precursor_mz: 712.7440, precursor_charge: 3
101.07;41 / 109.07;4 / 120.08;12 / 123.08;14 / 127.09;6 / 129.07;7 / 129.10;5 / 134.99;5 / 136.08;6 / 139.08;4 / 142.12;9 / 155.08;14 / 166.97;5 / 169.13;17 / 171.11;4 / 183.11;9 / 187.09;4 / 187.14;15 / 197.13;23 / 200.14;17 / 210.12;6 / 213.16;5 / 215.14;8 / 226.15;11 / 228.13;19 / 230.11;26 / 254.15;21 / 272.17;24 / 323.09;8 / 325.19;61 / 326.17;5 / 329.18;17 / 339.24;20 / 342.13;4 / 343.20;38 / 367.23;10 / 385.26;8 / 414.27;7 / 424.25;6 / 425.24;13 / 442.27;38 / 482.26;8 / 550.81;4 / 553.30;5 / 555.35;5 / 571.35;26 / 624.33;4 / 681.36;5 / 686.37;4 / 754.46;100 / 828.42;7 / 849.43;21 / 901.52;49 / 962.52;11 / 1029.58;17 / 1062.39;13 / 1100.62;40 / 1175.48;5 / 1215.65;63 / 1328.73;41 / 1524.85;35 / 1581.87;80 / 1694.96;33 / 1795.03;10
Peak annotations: y2 272.17, y3 385.26, y7 754.46, y8 901.52, y9 1029.58, y10 1100.62, y10(2+) 550.81, y11 1215.65, y12 1328.73, y14 1524.85, y15 1581.87, y16 1694.96, b2 215.14, b3 343.20, b4 442.27, b5 555.35, b2-18 197.13, b3-18 325.19, b3-17 326.17, b4-18 424.25, b4-17 425.24, a2 187.14, a4 414.27, internal GP-28 127.09, internal GP 155.08, internal IG 171.11, internal QV-28 200.14, internal VI 213.16, internal QV 228.13, internal TQ 230.11, internal GPV 254.15, internal TQV 329.18, internal KLP 339.24, internal VIGP 367.23, internal PVIDAQ 624.33, imm(Q) 101.07, imm(F) 120.08
Candidates:
* ITQVIGPVIDAQFPSGKLPR: near certain
Modifications: none
Molecular formula: C98H162N26O27
Mass error: -0.0 ppm
Bonds covered: 13 of 19
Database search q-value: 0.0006
From protein: ATP synthase subunit beta (atpD, P26527)
Species: Synechocystis sp.
Measured neutral mass: 2135.210 Da
Residues whose order the peaks leave open: I1-T2, P7-V8, P14-K17, P19-R20

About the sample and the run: The sample comes from Synechocystis sp. PCC 6803. Conditions of this sample: strain: PCC 6803; material: cells; genotype: wild type with plasmid pVZ322S expressing Slr1079-3xFLAG; treatment: bait: Slr1079-3xFLAG; time: 24 h after rhamnose induction; medium: CD medium (high-density cultivation); extract: anti-FLAG co-immunoprecipitation eluate. Proteins were subjected to digestion with trypsin. For these measurements the instrument was Q Exactive HF. Fragment m/z values are singly charged equivalents where a charge could be assigned, and as recorded otherwise.